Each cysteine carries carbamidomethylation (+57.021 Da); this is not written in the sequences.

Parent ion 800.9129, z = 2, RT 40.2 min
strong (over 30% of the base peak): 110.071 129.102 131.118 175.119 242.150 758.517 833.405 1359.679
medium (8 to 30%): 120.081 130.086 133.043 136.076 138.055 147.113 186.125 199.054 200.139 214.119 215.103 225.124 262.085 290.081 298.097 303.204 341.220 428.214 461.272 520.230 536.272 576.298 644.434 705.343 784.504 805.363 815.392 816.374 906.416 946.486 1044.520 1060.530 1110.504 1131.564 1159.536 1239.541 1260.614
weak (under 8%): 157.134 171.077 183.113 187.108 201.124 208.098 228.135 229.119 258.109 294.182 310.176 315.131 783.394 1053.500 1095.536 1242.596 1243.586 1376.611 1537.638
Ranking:
- LQVEANIQEDGTGVK (0.99)
Calculated mass: 1599.8104 Da
Backbone bonds with an ion: 11 of 14
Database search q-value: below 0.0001
Source protein: Alpha-2-macroglobulin (A2M, G1SQ70)
Taxon: Oryctolagus cuniculus
Measured neutral mass: 1599.811 Da
Order not shown by the fragments: L1-Q2, G11-T12, G13-V14
Annotation: y_1 (147.11); y_3 (303.20); y_5 (461.27); y_6 (576.30); y_7 (705.34); y_8 (833.41); y_9 (946.49); y_10 (1060.53); y_11 (1131.56); y_12 (1260.61); y_13 (1359.68); b_2 (242.15); b_3 (341.22); y_1-18 (129.10); y_1-17 (130.09); y_8-18 (815.39); y_8-17 (816.37); y_12-18 (1242.60); y_12-17 (1243.59); b_2-17 (225.12); int QV-28 (200.14); int VE-28 (201.12); int QV (228.14); int VE (229.12); int QE (258.11); int EAN (315.13); int QVEA (428.21)
Probably mixed in: CEDGQCICHEGFTGLDCGQR/3 at m/z 800.31, with y_1 (175.12); b_2 (290.08); y_4 (520.23); y_7 (805.36); y_8 (906.42); y_10 (1110.50); y_11 (1239.54); y_12 (1376.61)

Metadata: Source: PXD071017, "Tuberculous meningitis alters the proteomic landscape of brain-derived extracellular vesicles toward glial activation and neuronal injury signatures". In terms of species, the sample is from Oryctolagus cuniculus. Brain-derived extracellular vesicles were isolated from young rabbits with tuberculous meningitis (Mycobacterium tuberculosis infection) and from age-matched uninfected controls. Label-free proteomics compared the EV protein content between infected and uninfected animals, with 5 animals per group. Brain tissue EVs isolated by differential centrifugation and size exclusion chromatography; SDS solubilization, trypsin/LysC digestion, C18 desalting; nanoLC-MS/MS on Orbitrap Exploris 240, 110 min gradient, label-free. The sample: material: brain-derived extracellular vesicles. Proteolysis: trypsin. MS instrument: Orbitrap Exploris 240.